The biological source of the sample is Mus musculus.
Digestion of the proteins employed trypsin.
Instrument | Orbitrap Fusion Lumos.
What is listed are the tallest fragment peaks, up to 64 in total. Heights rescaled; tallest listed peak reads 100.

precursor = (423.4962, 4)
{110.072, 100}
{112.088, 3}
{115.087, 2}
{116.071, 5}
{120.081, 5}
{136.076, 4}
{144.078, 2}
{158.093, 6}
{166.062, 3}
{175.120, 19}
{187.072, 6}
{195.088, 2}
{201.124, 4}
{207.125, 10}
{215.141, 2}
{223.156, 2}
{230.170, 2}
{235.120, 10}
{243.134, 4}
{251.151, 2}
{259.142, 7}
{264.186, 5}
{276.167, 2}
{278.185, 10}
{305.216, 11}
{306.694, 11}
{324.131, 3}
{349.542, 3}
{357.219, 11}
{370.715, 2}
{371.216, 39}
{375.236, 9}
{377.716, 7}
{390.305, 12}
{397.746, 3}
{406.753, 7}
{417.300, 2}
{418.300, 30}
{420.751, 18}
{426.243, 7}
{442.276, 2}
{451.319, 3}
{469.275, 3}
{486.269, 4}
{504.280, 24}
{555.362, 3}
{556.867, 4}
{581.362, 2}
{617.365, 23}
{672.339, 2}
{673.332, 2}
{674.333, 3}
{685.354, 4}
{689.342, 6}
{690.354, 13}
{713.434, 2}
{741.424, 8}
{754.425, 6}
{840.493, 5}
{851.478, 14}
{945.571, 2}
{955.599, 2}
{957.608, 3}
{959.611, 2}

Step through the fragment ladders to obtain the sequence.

The precursor, m/z 423.4962 with charge state 4+, has neutral mass 1689.956 Da.

Beginning at water plus a proton (19.018), read the y ions from the C-terminus:
y1 175.120: +156.102 = R
y2 276.167: +101.047 = T
y3 375.236: +99.069 = V
y4 504.280: +129.044 = E
y5 617.365: +113.085 = L/I
y6 754.425: +137.060 = H
y7 851.478: +97.053 = P
Remainder from the last y ion to MH+: 839.48 = an unassigned stretch

b ladder, read from the N-terminal end, beginning with a proton (1.007):
b1 418.300: +417.293 = L/I with the terminal +304.21
b2 555.362: +137.062 = H
b? 741.424: +186.062 = a gap that could be W, or A + D, or E + G
b? 840.493: +99.069 = V

Partial sequence: [TMTpro]-LH(186.062 Da)VPHLEVTR. I and L are not distinguished.

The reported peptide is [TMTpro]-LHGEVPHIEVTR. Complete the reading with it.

- GE: calculated 186.064, observed 186.062
Its calculated mass is 1689.949 Da, and the precursor gives 1689.956.

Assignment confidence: 99%
Matched peaks: 110.072 immonium H; 112.088 immonium R-NH3; 158.093 y1-NH3; 175.120 y1; 187.072 internal GE; 195.088 internal HG; 201.124 internal VT; 207.125 internal PH-CO; 215.141 internal IE-CO; 223.156 internal HI-CO; 235.120 internal PH; 243.134 internal IE; 251.151 internal HI; 259.142 y2-NH3; 276.167 y2; 278.185 b2(2+); 305.216 tag ion; 306.694 b3(2+); 324.131 internal HGE; 371.216 b4(2+); 375.236 y3; 377.716 y6(2+); 390.305 a1; 418.300 b1; 420.751 b5(2+); 426.243 y7(2+); 469.275 b6(2+); 486.269 y4-H2O; 504.280 y4; 555.362 b2; 617.365 y5; 713.434 a4; 741.424 b4; 754.425 y6; 840.493 b5; 851.478 y7